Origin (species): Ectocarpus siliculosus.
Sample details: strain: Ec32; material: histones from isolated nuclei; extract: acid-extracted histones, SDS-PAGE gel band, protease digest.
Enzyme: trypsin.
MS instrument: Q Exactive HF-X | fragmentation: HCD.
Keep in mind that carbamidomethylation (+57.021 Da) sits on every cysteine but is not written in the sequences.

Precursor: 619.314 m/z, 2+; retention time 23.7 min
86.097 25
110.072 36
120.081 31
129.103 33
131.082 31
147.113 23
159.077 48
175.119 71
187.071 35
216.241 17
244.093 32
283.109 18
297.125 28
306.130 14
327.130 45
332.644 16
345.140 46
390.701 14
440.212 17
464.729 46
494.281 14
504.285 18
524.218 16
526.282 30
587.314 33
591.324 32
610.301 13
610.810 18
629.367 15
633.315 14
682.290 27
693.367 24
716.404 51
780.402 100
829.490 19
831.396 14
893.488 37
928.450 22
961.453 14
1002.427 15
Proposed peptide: DAGTISGM[+15.9949]SVKR (high, 99%)
PTMs: oxidation on M8
Taxon: Ectocarpus siliculosus
Neutral mass: 1236.613 Da
Stretches of unproven order: D1-A2, G7-K11
Peak annotations:
780.402 → y7
175.119 → y1
716.404 → y7-CH4SO
159.077 → a2
345.140 → b4
327.130 → b4-H2O
893.488 → y8
187.071 → b2
587.314 → precursor-CH4SO²⁺
244.093 → b3
526.282 → y10²⁺
86.097 → imm. L/I
693.367 → y6
829.490 → y8-CH4SO
440.212 → b5-H2O
494.281 → y10-CH4SO²⁺
390.701 → y7²⁺